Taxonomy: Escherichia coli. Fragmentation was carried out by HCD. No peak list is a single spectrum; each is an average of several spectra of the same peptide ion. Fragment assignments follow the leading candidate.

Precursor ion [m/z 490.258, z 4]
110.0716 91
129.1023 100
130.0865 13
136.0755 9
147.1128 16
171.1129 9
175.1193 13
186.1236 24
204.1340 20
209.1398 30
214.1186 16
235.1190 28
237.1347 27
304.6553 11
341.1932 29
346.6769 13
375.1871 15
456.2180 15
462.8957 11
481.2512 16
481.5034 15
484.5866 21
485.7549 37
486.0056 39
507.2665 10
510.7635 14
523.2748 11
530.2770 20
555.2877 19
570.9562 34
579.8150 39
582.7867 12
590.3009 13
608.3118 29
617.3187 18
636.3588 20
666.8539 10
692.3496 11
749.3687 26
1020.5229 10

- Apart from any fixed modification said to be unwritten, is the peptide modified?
  Yes, it has a hexose on N6.

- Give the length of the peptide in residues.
  Its length is 17 residues.

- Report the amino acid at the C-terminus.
  Lysine, K.

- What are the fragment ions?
  y1 +K at 147.1128 | y2 +G at 204.1340 | y3 +H at 341.1932 | y4 +D at 456.2180 | y5 +V at 555.2877 | y6 +H at 692.3496 | y6^2+ at 346.6769 | y7 +G at 749.3687 | y7^2+ at 375.1871 | y10 +GTI at 1020.5229 | y10^2+ at 510.7635 | y1-H2O at 129.1023 | y1-NH3 at 130.0865 | y2-H2O at 186.1236 | prec-H2O^4+ at 485.7549 | prec-NH3^4+ at 486.0056 | IG internal at 171.1129 | HV-CO internal at 209.1398 | PH internal at 235.1190 | HV internal at 237.1347 | immonium H at 110.0716

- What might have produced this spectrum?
  TKPHVN[Hex]VGTIGHVDHGK
Confidence in the match: high, 99%

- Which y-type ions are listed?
  y1, y2, y3, y4, y5, y6, y7 and y10.